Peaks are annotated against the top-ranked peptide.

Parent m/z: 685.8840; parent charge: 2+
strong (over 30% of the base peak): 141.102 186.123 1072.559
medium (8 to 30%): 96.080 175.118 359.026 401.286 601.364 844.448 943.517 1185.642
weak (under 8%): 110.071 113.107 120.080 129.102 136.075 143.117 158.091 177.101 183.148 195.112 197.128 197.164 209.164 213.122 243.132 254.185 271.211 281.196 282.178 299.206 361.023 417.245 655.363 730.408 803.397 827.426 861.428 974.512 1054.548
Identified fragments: 186.123 is b1, 1072.559 is y9, 1185.642 is y10, 943.517 is y8, 175.118 is y1, 844.448 is y7, 601.364 is y5, 401.286 is y3, 281.196 is b2-H2O, 282.178 is b2-NH3, 1054.548 is y9-H2O, 299.206 is b2, 730.408 is y6, 271.211 is a2, 827.426 is y7-NH3, 158.091 is y1-NH3, 243.132 is internal-LE
Best hit: (cam)-KLEVNEAELLR (90%)
Modifications: carbamidomethylation on the N-terminus; Chemical formula: C59H103N17O20; Monoisotopic mass: 1369.7565 Da; Mass error: -2.2 ppm; Intensity explained: 55%; Cleavages seen: 8 of 10; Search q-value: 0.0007; Observed mass: 1369.753 Da

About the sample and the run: The proteins underwent trypsin digestion. Note that fragmentation was by HCD.